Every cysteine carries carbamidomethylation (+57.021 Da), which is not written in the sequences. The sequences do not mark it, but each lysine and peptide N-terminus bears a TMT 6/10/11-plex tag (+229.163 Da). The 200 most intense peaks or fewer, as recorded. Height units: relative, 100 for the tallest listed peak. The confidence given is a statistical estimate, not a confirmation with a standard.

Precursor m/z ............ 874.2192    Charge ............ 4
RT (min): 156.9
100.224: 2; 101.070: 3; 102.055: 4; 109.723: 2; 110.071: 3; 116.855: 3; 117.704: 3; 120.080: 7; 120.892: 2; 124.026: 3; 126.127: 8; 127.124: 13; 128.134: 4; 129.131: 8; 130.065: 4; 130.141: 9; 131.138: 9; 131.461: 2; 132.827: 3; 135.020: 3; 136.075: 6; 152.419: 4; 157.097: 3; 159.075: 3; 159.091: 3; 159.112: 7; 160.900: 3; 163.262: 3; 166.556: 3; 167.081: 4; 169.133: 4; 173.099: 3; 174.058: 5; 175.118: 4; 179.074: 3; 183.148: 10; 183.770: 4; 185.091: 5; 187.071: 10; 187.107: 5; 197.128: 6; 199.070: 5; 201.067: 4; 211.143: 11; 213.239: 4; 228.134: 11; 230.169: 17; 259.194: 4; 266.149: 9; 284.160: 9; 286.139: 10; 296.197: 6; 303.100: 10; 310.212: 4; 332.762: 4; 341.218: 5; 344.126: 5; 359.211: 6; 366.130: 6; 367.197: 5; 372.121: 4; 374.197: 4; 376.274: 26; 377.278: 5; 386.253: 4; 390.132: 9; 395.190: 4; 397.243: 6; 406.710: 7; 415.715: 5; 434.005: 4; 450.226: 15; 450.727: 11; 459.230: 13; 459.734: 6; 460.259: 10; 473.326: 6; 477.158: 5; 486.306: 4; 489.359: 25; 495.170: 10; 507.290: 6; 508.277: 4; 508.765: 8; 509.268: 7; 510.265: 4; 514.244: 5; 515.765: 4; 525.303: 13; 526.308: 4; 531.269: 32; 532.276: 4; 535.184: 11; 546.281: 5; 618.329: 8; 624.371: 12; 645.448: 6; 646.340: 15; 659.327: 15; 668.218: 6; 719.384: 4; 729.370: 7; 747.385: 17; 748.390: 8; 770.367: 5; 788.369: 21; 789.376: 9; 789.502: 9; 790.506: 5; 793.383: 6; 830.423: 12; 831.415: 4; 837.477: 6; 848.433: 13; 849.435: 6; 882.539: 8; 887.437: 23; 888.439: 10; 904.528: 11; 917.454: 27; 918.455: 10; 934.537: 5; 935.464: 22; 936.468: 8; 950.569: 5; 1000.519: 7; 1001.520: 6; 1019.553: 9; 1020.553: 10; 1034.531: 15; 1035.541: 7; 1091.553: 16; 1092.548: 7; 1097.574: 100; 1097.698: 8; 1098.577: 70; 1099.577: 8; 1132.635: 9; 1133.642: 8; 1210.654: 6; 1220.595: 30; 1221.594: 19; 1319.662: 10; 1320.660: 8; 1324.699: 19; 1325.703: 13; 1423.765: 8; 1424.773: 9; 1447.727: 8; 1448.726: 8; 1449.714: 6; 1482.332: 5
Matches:
1) ETWTTSVGEVQPSVLQVVNLPLVEQPVCR: firm
Mods: only the fixed ones; Elemental formula: C152[13C]4H254N39[15N]O48S; Theoretical neutral mass: 3492.8489 Da; Cleavages seen: 21 of 28; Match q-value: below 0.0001; Order not fixed by the main ion series: P12-V17, P26-C28
What each peak is:
1097.574 y9
1098.577 y9 13C
531.269 y4
1220.595 b9
917.454 b6-H2O
887.437 y7
935.464 b6
788.369 y6
1221.594 b9 13C
1324.699 y11
230.169 cleaved tag
747.385 b4
1091.553 b8
659.327 y5
646.340 b3
1034.531 b7
1325.703 y11 13C
848.433 b5
525.303 internal-PSVLQ
127.124 tag reporter
830.423 b5-H2O
624.371 internal-PSVLQV
228.134 internal-VQ
211.143 internal-LP
286.139 internal-VGE
460.259 b2
1319.662 b10
183.148 internal-LP-CO
918.455 b6-H2O 13C
888.439 y7 13C
187.071 internal-GE
130.141 tag reporter
1424.773 y26^2
131.138 tag reporter
789.376 y6 13C
266.149 internal-PSV-H2O
284.160 internal-PSV
748.390 b4 13C
1320.660 b10 13C
1423.765 y12
1448.726 b11 13C
1447.727 b11
1099.577 y9 13C2
129.131 tag reporter
126.127 tag reporter
936.468 b6 13C
1035.541 b7 13C
1000.519 y8
729.370 b4-H2O
1092.548 b8 13C
159.112 internal-SV-CO
397.243 internal-PSVL
359.211 b1
197.128 internal-PV
1210.654 y10
1001.520 y8 13C
849.435 b5 13C
514.244 y4-NH3
185.091 internal-PS
187.107 internal-SV
341.218 internal-VLQ
532.276 y4 13C
128.134 tag reporter
526.308 internal-PSVLQ 13C
175.118 y1
167.081 internal-PS-H2O
102.055 E immonium
169.133 internal-PV-CO
310.212 internal-PLV
159.091 W immonium
159.075 internal-GE-CO
157.097 internal-VG
101.070 Q immonium

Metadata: Origin (species): Felis catus. The study profiles metabolic reprogramming in the kidneys of domestic cats with spontaneous chronic kidney disease, comparing healthy controls, early-stage (IRIS 1/2) and late-stage (IRIS 3/4) CKD. Renal cortex and medulla proteomes were measured with TMT 6-plex multiplexing, with pooled reference channels in every set, alongside serum metabolomics and tissue RNA-seq. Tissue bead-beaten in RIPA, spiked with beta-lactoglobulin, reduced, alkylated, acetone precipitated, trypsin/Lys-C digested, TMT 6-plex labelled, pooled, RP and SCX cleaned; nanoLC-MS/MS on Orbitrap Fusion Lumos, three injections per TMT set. Recorded for this sample: material: kidney cortex. The proteins underwent trypsin digestion. Acquisition was done on Orbitrap Fusion Lumos.